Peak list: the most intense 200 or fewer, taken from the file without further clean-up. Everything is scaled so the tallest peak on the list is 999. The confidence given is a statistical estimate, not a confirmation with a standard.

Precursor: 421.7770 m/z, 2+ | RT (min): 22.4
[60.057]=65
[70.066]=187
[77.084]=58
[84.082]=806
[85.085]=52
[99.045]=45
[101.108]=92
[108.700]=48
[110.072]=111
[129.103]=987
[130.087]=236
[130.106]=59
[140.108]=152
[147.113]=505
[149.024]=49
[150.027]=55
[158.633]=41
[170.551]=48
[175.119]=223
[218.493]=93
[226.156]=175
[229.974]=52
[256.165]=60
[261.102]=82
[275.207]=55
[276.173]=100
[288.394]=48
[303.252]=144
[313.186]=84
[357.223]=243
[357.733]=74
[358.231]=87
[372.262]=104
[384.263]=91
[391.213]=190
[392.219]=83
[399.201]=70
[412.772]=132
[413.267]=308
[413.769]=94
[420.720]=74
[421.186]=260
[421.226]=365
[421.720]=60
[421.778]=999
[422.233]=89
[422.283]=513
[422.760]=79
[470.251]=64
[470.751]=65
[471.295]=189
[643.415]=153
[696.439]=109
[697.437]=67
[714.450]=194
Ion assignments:
| m/z | ion |
|---|---|
| 147.11 | y1 |
| 275.21 | y2 |
| 372.26 | y3 |
| 643.42 | y5 |
| 714.45 | y6 |
| 357.73 | y6++ |
| 471.30 | b4 |
| 696.44 | b6 |
| 129.10 | y1-H2O |
| 130.09 | y1-NH3 |
| 101.11 | a1 |
| 412.77 | p-H2O++ |
| 413.27 | p-NH3++ |
| 421.78 | p++ |
| 70.07 | imm. P |
| 84.08 | imm. K-NH3 |
| 85.09 | imm. K-NH3 13C |
| 130.11 | y1-H2O 13C |
| 413.77 | p-NH3++ 13C |
| 422.28 | p++ 13C |
| 697.44 | b6 13C |
Peptide: KASK[+56.0262]PKK
Probability: 90%
PTMs: propionylation on K4
Molecular formula: C38H71N11O10
Calculated monoisotopic mass: 841.5385 Da
Matched intensity: 62%
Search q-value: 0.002
Stretches of unproven order: S3-K4

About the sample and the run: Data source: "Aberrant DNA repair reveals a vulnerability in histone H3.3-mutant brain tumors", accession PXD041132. Source organism: Homo sapiens. Experimental condition: strain: U2OS; material: cells (histone gel bands from total extract). Enzyme used for proteolysis: trypsin. Peptides were fragmented with HCD and the spectra were recorded on Q Exactive HF.